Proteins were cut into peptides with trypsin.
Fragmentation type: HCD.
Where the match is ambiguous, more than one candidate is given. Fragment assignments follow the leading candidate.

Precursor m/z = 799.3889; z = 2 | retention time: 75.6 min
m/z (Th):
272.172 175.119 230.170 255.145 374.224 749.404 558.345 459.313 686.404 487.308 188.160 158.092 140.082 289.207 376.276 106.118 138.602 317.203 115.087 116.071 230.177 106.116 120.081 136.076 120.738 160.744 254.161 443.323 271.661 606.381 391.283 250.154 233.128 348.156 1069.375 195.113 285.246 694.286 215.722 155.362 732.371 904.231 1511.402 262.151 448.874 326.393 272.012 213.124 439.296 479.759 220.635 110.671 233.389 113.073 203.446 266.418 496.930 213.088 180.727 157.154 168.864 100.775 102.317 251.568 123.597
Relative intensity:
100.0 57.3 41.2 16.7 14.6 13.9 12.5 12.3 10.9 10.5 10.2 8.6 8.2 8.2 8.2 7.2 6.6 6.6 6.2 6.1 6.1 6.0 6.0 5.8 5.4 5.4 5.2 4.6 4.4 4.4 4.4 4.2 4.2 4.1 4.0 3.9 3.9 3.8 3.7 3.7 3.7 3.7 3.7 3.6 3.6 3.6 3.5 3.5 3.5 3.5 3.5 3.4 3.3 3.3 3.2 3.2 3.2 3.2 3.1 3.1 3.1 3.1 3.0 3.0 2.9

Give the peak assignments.
272.172 -> y2, 175.119 -> y1, 230.170 -> whole tag, 255.145 -> y2-NH3, 374.224 -> b2, 749.404 -> b5, 459.313 -> a3, 487.308 -> b3, 158.092 -> y1-NH3, 289.207 -> a1, 317.203 -> b1, 120.081 -> immonium F, 136.076 -> immonium Y, 254.161 -> y2-H2O, 348.156 -> internal-PYS, 213.088 -> internal-DP

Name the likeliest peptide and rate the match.
[+229.1629]-SGLFDPYSDDPR
ID confidence: confident, 99%

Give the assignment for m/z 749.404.
m/z 749.404 is identified as b5, representing the first 5 residues (SGLFD), charge 1+.

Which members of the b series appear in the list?
b1, b2, b3 and b5.